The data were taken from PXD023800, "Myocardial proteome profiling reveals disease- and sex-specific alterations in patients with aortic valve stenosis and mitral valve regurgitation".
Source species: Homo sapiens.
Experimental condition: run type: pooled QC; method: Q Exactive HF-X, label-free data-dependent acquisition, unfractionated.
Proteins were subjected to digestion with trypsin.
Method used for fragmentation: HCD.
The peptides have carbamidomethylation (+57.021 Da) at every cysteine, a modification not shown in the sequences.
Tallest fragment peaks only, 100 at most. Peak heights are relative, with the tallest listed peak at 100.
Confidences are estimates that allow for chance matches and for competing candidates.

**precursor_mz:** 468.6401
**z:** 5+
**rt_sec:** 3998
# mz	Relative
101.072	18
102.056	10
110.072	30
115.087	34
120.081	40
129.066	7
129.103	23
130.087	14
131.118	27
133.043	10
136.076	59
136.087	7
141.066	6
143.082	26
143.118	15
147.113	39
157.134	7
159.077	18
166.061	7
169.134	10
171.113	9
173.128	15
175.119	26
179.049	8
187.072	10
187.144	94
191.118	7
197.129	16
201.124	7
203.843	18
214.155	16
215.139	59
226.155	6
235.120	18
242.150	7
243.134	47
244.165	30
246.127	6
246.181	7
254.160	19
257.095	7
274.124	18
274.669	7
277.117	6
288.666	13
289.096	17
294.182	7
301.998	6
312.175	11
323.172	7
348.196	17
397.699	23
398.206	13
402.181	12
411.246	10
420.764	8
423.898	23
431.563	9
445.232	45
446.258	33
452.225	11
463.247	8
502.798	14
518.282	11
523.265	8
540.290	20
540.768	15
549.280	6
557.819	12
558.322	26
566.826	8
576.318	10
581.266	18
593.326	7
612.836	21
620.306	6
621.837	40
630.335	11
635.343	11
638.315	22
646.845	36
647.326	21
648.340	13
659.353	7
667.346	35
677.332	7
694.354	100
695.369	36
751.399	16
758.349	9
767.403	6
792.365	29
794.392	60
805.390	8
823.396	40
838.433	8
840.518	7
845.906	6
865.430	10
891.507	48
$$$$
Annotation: 175.12 y1 +R, 312.18 y2 +H, 411.25 y3 +V, 540.29 y4 +E, 540.77 y9^2+, 667.35 y11^2+ +PR, 445.23 y11^3+, 845.91 y16^2+, 215.14 b2 +TL, 630.34 b13^2+, 523.27 y4-NH3, 635.34 y11-CH4SO^2+, 197.13 b2-H2O, 294.18 b3-H2O, 187.14 a2, 323.17 int(PPQ), 549.28 int(PHSLGG), 101.07 immonium Q, 102.06 immonium E, 110.07 immonium H
Candidate peptides:
1. TLPHSLGGAGDPRPPQAM[+15.9949]EVHR - fairly confident
Modified residues: oxidation on M18; Precursor error: +1.7 ppm; Bonds covered: 8 of 21; Protein match: Myomesin-3 (MYOM3, Q5VTT5); Organism: Homo sapiens; Precursor neutral mass: 2338.164 Da; Order not shown by the fragments: T1-L2, P3-L6, G7-D11, P12-R13, P14-M18